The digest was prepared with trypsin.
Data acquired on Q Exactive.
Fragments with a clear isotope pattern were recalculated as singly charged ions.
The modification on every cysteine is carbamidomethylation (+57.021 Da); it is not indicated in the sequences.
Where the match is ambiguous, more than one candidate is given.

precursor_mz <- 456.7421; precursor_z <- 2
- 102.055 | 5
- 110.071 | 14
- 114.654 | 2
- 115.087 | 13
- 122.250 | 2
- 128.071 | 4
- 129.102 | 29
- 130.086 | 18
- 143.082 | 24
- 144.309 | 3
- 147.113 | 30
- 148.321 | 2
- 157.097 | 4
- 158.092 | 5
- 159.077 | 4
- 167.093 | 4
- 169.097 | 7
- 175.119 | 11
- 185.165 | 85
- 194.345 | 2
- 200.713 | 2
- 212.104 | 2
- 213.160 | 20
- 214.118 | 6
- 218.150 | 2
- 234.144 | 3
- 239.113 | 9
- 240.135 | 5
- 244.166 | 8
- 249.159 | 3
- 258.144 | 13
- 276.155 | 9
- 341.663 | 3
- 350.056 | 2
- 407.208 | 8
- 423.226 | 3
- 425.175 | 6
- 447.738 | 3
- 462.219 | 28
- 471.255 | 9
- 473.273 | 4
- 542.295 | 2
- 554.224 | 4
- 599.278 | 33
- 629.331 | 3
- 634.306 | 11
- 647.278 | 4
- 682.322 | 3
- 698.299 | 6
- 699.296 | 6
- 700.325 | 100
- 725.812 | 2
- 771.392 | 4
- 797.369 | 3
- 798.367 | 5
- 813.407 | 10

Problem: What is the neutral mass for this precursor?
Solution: Multiplying (m/z − 1.00728) by 2 gives a neutral mass of 911.470 Da.

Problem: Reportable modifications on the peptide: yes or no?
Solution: Modifications to report: none.

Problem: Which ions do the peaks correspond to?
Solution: y1 at 147.113 | y2 at 276.155 | y4 at 462.219 | y5 at 599.278 | y6 at 700.325 | y7 at 813.407 | y7^2 at 407.208 | b2 at 213.160 | y1-H2O at 129.102 | y1-NH3 at 130.086 | y2-H2O at 258.144 | y6-H2O^2 at 341.663 | a2 at 185.165 | p-H2O^2 at 447.738 | int TH at 239.113 | int THGE at 425.175 | imm. E at 102.055 | imm. H at 110.071

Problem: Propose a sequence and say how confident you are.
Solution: VITHGEEK
Match probability: 0.99

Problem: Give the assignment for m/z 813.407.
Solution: The identity of the m/z 813.407 peak is y7: the last 7 residues (ITHGEEK), charge 1+.

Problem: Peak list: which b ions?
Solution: b2.

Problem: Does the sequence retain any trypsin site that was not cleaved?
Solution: None were missed.